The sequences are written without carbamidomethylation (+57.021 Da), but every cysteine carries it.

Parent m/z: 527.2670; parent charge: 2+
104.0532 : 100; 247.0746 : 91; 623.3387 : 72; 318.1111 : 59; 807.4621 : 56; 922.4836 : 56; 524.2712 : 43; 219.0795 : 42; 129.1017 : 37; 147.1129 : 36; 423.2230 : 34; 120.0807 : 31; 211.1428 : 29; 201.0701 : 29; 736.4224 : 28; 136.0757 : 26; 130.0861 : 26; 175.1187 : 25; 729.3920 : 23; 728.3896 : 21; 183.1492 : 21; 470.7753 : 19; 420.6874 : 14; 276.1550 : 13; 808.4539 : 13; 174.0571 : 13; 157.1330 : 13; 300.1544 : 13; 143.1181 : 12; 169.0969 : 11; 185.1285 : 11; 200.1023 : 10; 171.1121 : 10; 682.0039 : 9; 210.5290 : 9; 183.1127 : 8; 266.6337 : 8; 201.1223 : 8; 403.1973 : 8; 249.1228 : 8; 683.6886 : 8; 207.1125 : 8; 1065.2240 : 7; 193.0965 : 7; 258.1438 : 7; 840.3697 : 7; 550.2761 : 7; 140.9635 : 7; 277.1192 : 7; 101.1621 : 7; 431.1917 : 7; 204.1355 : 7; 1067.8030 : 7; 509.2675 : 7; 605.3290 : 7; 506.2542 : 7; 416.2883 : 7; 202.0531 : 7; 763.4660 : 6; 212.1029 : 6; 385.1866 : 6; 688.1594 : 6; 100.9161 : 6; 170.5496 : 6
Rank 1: MDAIVTFEK (confidence 0.99)
PTMs: none
Calculated mass: 1052.5212 Da
Error: -1.7 ppm
Cleavages seen: 8 of 8
From protein: AAA+ ATPase domain-containing protein (AXG93_146s1020, A0A176W7G6)
Species: Marchantia polymorpha
Ions assigned: y1 = 147.1129, y2 = 276.1550, y3 = 423.2230, y4 = 524.2712, y5 = 623.3387, y6 = 736.4224, y7 = 807.4621, y8 = 922.4836, b2 = 247.0746, b3 = 318.1111, b4 = 431.1917, y1-H2O = 129.1017, y1-NH3 = 130.0861, y2-H2O = 258.1438, y5-H2O = 605.3290, a2 = 219.0795, a4 = 403.1973, internal-AI-CO = 157.1330, internal-VT-H2O = 183.1127, internal-AI = 185.1285, internal-VT = 201.1223, internal-TF = 249.1228, internal-FE = 277.1192, internal-DAI = 300.1544, imm. M = 104.0532, imm. F = 120.0807

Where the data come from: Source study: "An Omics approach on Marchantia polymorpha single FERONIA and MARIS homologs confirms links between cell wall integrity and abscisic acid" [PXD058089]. Sample origin: Marchantia polymorpha. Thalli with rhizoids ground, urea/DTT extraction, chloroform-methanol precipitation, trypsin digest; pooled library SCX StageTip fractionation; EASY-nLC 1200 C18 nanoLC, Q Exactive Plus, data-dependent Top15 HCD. The sample: run type: fraction series; material: thallus with rhizoids; pooled conditions: Tak-1, Tak-2, Mpfer-1, Mpmri-1; extract: strong cation exchange fractionation; fraction: SCX fraction 5. Cleaved with trypsin. Run on Q Exactive Plus, fragmented with HCD.